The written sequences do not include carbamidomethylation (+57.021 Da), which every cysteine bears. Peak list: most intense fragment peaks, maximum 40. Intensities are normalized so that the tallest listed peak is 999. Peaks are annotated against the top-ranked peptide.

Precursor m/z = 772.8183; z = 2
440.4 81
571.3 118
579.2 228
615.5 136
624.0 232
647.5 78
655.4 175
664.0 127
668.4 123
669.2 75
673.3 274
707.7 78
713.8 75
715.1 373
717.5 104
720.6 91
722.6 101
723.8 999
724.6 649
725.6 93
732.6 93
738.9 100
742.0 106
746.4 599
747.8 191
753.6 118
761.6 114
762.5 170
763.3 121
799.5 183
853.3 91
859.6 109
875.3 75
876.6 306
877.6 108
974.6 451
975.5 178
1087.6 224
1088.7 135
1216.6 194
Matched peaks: 723.8 [prec-H3PO4^2+]; 746.4 [y5]; 974.6 [y7]; 876.6 [y7-H3PO4]; 673.3 [y10^2+]; 624.0 [y10-H3PO4^2+]; 579.2 [y4]; 1087.6 [y8]; 1216.6 [y9]; 799.5 [b7]; 975.5 [y7 M+1]; 1088.7 [y8 M+1]; 668.4 [b6-H2O]; 571.3 [b5]; 761.6 [y6-H3PO4]; 859.6 [y6]; 877.6 [y7-H3PO4 M+1]; 440.4 [b4-H2O]
Assignment: SIQELDLS(+79.97)DCER
Match probability: 0.99
PTMs: phosphorylation on S8
Calculated monoisotopic mass: 1543.6226 Da
Intensity explained: 59%
Bonds covered: 7 of 11
Organism: Arabidopsis thaliana

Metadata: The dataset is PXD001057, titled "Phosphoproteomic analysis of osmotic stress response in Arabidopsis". Organism of origin: Arabidopsis thaliana. Sample conditions: strain: Columbia-0; genotype: wild type; time: 10 d growth, 5 min treatment; medium: modified Murashige and Skoog liquid medium with 1% sucrose; extract: soluble fraction, phosphopeptides enriched by TiO2; fraction: SCX fraction 5. Measurements were performed with LTQ Orbitrap as the instrument. Fragment tolerance: 0.5 m/z.